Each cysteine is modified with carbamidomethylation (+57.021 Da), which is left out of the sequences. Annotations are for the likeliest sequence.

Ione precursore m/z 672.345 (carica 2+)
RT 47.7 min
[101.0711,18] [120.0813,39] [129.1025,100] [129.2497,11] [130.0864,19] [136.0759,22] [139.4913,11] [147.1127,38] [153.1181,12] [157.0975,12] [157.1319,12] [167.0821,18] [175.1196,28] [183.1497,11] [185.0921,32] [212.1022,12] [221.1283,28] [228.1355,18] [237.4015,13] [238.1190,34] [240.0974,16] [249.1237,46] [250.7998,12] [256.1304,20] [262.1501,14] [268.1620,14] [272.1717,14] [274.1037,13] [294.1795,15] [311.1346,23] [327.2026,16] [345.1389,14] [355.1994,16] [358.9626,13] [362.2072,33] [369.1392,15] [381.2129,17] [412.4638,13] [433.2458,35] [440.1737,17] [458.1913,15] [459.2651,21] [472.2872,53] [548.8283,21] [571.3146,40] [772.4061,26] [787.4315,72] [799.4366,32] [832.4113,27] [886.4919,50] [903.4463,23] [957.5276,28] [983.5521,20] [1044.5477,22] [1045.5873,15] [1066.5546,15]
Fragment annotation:
mz,ion
175.1196,y1
238.1190,int PSA-H2O
256.1304,int PSA
262.1501,y2
355.1994,int PSAV
369.1392,b4-H2O
440.1737,b5-H2O
458.1913,b5
472.2872,y4
571.3146,y11 2+
787.4315,y7
886.4919,y8
957.5276,y9
1044.5477,y10
First choice: DSPSAVDTVPLSR
Chance of being right: 99%
Intensity explained: 32%
From protein: GDP-D-glucose phosphorylase 1 (Gdpgp1, Q3TLS3)
Position in protein: 46-58
Neutral mass: 1342.675 Da

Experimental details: The sample was obtained from Mus musculus. Conditions of this sample: material: brain tryptic digest; dose: 100 ng peptide injected. Digestion: trypsin. Note that the data were acquired on Q Exactive with HCD fragmentation.